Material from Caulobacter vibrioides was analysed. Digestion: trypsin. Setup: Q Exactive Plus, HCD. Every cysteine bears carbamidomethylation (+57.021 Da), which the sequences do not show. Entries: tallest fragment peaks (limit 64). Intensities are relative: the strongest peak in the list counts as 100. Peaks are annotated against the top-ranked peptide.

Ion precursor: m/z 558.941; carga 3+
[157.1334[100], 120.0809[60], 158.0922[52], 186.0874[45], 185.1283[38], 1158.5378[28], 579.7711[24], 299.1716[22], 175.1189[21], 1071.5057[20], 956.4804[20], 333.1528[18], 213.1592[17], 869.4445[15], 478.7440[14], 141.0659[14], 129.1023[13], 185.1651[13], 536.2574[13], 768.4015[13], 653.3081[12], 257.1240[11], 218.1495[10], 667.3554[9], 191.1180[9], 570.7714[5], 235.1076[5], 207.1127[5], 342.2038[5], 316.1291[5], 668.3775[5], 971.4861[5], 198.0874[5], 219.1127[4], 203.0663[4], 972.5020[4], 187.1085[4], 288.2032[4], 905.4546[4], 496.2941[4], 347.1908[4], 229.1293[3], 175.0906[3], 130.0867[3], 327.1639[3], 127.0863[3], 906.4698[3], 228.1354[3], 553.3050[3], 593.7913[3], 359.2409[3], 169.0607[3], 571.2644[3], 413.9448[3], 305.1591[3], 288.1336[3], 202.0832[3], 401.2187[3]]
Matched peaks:
* 175.12 = y1 +R
* 553.31 = y4 +SYK
* 667.36 = y5 +N
* 768.40 = y6 +T
* 869.44 = y7 +T
* 956.48 = y8 +S
* 478.74 = y8++
* 1071.51 = y9 +N(deam)
* 536.26 = y9++
* 1158.54 = y10 +S
* 579.77 = y10++
* 653.31 = y11++ +F
* 185.13 = b2 +AI
* 299.17 = b3 +N
* 158.09 = y1-NH3
* 570.77 = y10-H2O++
* 571.26 = y10-NH3++
* 157.13 = a2
* 186.09 = NA internal
* 191.12 = AF-CO internal
* 202.08 = NS internal
* 203.07 = SN(deam) internal
* 207.11 = FS-CO internal
* 219.11 = AF internal
* 228.14 = IN internal
* 235.11 = FS internal
* 120.08 = Imm-F
Call: AINAFSN(deam)STTNSYKR
Confidence: 0.99
Alternatives: none
Formula: C71H111N21O26
Share of listed intensity explained: 75%
Protein's organism: Caulobacter vibrioides
Observed mass: 1673.801 Da
Order taken from the database: A1-I2, S12-K14